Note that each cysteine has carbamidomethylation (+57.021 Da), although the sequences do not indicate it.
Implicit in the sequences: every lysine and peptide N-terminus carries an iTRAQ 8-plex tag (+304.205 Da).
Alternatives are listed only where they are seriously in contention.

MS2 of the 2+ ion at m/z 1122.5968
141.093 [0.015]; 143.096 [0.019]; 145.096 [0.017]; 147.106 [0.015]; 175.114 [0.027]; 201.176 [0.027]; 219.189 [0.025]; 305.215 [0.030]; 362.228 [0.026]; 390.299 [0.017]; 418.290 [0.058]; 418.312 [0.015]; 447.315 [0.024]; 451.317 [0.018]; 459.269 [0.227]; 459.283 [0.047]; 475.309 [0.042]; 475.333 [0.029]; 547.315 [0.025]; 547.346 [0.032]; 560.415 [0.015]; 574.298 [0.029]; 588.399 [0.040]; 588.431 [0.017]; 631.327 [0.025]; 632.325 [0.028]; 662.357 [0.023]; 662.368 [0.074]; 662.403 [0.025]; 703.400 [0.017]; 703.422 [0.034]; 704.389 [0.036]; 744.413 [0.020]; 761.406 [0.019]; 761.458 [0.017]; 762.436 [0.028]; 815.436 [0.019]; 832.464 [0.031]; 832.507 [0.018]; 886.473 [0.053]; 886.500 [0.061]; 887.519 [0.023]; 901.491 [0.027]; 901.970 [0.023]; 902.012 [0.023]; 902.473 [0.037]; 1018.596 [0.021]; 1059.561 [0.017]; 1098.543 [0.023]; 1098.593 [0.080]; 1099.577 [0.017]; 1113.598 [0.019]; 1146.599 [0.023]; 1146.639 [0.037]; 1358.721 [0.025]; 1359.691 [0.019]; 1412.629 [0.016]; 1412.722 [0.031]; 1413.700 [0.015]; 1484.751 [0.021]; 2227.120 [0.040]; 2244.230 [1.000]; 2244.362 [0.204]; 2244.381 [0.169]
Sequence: LEDVAGQEPDAALGN(deam)GGLGR
Probability correct: 99%
Calculated mass: 2243.1337 Da
Mass error: +20.2 ppm
Matched intensity: 20%
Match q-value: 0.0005
Observed mass: 2243.179 Da
Stretches of unproven order: V4-A5, G6-E8, P9-D10, G16-R20
Labelled peaks:
y5: 459.269
b3: 662.368
b1: 418.290
y10: 886.473
b2: 547.346
b5: 832.464
whole tag: 305.215
y6: 574.298
y7: 631.327
b8: 1146.599
y12: 1098.543
y8: 744.413
y9: 815.436
a1: 390.299

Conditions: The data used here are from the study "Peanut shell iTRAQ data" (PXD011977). Species sampled: Arachis hypogaea. The sample: run type: fraction series; material: shell; extract: high-pH reversed-phase peptide fraction; itraq channels: mixed treatment conditions. The proteins were cleaved with trypsin. Spectra from TripleTOF 5600.